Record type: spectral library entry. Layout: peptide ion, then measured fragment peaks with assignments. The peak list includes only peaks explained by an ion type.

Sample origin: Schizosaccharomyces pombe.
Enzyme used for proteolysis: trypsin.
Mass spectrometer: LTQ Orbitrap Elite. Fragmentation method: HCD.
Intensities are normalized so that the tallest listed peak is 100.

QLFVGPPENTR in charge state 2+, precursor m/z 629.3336
m/z 120.0803 intensidad 20 immonium F | m/z 214.1554 intensidad 34 a(2)+ |
m/z 224.1408 intensidad 5 b(2)-H2O+ | m/z 242.1495 intensidad 32 b(2)+ |
m/z 357.1786 intensidad 13 y(6)++ | m/z 371.2070 intensidad 10 b(3)-H2O+ |
m/z 372.1905 intensidad 18 b(3)-NH3+ | m/z 389.2187 intensidad 28 b(3)+ |
m/z 470.2749 intensidad 7 b(4)-H2O+ | m/z 488.2861 intensidad 9 b(4)+ |
m/z 528.2844 intensidad 6 b(5)-NH3+ | m/z 616.3086 intensidad 6 y(5)+ |
m/z 620.3264 intensidad 53 parent-H2O++ | m/z 713.3574 intensidad 44 y(6)+ |
m/z 770.3768 intensidad 100 y(7)+ | m/z 869.4444 intensidad 33 y(8)+ |
m/z 1016.5143 intensidad 47 y(9)+
Estimated confidence: 99%